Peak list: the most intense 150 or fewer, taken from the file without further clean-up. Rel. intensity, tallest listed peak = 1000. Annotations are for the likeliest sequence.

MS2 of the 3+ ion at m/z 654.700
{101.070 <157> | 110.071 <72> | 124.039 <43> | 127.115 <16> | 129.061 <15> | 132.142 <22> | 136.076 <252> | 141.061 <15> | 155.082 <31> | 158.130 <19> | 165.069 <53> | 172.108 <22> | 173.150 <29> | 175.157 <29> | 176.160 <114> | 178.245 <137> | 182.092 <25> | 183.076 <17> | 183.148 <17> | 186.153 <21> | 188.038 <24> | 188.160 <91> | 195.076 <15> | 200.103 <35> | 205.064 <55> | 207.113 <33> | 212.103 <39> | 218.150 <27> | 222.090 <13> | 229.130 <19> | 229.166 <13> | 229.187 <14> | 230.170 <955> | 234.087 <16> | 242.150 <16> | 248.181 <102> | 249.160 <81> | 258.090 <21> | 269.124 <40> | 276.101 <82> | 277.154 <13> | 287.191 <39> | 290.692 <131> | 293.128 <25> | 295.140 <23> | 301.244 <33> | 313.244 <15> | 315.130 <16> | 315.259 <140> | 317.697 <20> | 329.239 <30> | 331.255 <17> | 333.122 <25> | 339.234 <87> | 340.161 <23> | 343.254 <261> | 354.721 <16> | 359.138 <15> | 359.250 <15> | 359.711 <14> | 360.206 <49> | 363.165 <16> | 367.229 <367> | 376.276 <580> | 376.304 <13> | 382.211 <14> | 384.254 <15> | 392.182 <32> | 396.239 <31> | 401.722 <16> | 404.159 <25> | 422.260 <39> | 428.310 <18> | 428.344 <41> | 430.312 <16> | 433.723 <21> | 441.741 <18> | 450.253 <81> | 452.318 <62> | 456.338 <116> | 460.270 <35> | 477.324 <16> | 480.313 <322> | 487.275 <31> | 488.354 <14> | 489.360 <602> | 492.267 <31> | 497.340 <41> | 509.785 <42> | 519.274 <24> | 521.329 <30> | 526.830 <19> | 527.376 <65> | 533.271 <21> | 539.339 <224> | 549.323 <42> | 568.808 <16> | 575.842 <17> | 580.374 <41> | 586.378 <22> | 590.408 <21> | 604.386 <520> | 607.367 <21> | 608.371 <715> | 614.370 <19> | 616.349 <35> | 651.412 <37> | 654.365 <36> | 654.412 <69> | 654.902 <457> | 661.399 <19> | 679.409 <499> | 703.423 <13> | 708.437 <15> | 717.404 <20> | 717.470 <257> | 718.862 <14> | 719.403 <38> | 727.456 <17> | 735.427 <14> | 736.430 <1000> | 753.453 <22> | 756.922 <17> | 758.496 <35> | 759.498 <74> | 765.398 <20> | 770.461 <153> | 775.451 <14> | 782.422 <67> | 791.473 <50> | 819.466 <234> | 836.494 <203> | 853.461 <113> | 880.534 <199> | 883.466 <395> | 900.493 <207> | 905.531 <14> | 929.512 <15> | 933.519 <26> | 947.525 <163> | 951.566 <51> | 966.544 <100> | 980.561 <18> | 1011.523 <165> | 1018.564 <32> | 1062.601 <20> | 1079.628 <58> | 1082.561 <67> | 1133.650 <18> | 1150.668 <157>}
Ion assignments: 101.070 -> imm Q, 110.071 -> imm H, 136.076 -> imm Y, 172.108 -> int(QA-CO), 200.103 -> int(QA), 205.064 -> int(GM[+15.9949]), 230.170 -> cleaved tag, 242.150 -> int(LQ), 249.160 -> int(YI-CO), 276.101 -> int(M[+15.9949]Q), 277.154 -> int(YI), 333.122 -> int(GM[+15.9949]Q), 339.234 -> a1, 359.250 -> y1-NH3, 359.711 -> b5-H2O 2+, 360.206 -> b5-NH3 2+, 363.165 -> int(QAY), 367.229 -> b1, 376.276 -> y1, 392.182 -> int(YID), 404.159 -> int(QAGM[+15.9949]), 433.723 -> b6-NH3 2+, 452.318 -> a2, 480.313 -> b2, 489.360 -> y2, 533.271 -> b8-NH3 2+, 580.374 -> a3, 586.378 -> y3-H2O, 604.386 -> y3, 608.371 -> b3, 651.412 -> a4, 661.399 -> b4-H2O, 679.409 -> b4, 708.437 -> a5, 717.470 -> y4, 719.403 -> b5-NH3, 736.430 -> b5, 819.466 -> b6-CH4SO, 880.534 -> y5, 883.466 -> b6, 947.525 -> b7-CH4SO, 951.566 -> y6, 1011.523 -> b7, 1018.564 -> b8-CH4SO, 1062.601 -> y7-NH3, 1079.628 -> y7, 1082.561 -> b8
Call: [+229.1629]-HLQAGM[+15.9949]QAYIDIK[+229.1629]
How sure: near certain, 99%
Modified residues: a TMT 6/10/11-plex tag on the N-terminus, oxidation on M6 and a TMT 6/10/11-plex tag on K13 | Calculated mass: 1961.0810 Da | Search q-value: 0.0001 | Measured neutral mass: 1961.078 Da | Order taken from the database: none

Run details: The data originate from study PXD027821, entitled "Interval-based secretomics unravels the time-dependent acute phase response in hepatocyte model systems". Material from Homo sapiens was analysed. Sample details: material: secretome (cell culture supernatant). Proteolysis: trypsin. Instrument of acquisition: Q Exactive.